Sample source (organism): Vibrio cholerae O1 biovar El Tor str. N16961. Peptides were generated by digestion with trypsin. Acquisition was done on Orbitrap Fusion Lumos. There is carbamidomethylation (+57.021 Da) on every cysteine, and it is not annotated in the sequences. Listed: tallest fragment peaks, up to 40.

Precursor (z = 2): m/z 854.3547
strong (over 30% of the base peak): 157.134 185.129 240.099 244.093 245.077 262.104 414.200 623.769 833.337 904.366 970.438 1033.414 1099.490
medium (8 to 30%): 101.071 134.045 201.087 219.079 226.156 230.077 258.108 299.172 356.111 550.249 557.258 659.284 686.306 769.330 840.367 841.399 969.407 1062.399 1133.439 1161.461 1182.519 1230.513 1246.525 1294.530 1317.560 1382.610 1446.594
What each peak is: 134.045: y(1), 262.104: y(2), 185.129: b(2), 299.172: b(3), 414.200: b(4), 841.399: b(8), 970.438: b(9), 1099.490: b(10), 550.249: b(10)++, 1246.525: b(11), 623.769: b(11)++, 1317.560: b(12), 659.284: b(12)++, 1446.594: b(13), 244.093: y(2)-H2O, 245.077: y(2)-NH3, 1230.513: y(11)-CH4SO, 1382.610: b(13)-CH4SO, 157.134: a(2), 201.087: int(AE), 219.079: int(M[+15.9949]A), 226.156: int(PK), 230.077: int(ND), 240.099: int(EQ-H2O), 258.108: int(EQ), 557.258: int(PKSDE), 101.071: imm. Q
Best hit: IANDPKSDEEM[+15.9949]AEQD [confident, 99%]
Modified residues: oxidation on M11; Molecular formula: C67H106N18O32S; Precursor mass error: +0.4 ppm; Intensity explained: 73%; Bond coverage: 10 of 14; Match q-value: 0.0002; Source protein: RNA-binding protein (VC_0159, Q9KVI6); Residues: 138-152; Neutral mass: 1706.695 Da; Order not fixed by the main ion series: I1-A2, P5-D8